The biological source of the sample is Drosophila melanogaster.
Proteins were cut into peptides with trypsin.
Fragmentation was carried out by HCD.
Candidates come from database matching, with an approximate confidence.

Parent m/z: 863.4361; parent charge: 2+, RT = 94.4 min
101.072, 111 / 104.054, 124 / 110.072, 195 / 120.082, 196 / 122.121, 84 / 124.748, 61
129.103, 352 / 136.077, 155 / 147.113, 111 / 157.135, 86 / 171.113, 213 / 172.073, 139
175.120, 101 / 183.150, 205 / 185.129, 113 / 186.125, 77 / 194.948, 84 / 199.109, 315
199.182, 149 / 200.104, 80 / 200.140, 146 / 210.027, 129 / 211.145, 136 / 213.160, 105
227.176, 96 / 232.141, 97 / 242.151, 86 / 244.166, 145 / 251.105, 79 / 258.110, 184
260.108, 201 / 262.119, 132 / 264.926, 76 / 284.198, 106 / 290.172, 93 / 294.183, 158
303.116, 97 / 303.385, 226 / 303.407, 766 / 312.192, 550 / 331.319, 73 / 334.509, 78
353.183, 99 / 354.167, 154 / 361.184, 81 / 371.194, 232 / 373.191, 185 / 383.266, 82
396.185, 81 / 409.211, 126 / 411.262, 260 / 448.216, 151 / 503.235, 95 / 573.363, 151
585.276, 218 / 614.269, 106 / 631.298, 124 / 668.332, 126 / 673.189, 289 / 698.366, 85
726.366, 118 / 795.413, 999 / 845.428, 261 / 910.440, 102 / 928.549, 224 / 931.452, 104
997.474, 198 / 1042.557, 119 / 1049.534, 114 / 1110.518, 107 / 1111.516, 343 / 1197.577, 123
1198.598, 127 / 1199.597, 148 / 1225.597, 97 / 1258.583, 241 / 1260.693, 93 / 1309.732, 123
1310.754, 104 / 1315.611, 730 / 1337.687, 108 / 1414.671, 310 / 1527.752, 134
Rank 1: TPIVGFNSDPLHSEGR [99%]
Modifications: none
Formula: C75H116N22O25
Monoisotopic mass: 1724.8482 Da
Error: +5.5 ppm
Taxon: Drosophila melanogaster
Order not fixed by the main ion series: T1-P2
Fragment assignments:
| m/z | ion |
|---|---|
| 175.120 | y1 |
| 232.141 | y2 |
| 361.184 | y3 |
| 448.216 | y4 |
| 585.276 | y5 |
| 698.366 | y6 |
| 795.413 | y7 |
| 910.440 | y8 |
| 997.474 | y9 |
| 1111.516 | y10 |
| 1258.583 | y11 |
| 1315.611 | y12 |
| 1414.671 | y13 |
| 1527.752 | y14 |
| 199.109 | b2 |
| 312.192 | b3 |
| 411.262 | b4 |
| 931.452 | b9 |
| 294.183 | b3-H2O |
| 171.113 | a2 |
| 284.198 | a3 |
| 383.266 | a4 |
| 183.150 | internal-PI-CO |
| 211.145 | internal-PI |
| 213.160 | internal-IV |
| 262.119 | internal-FN |
| 110.072 | H immonium |
| 120.082 | F immonium |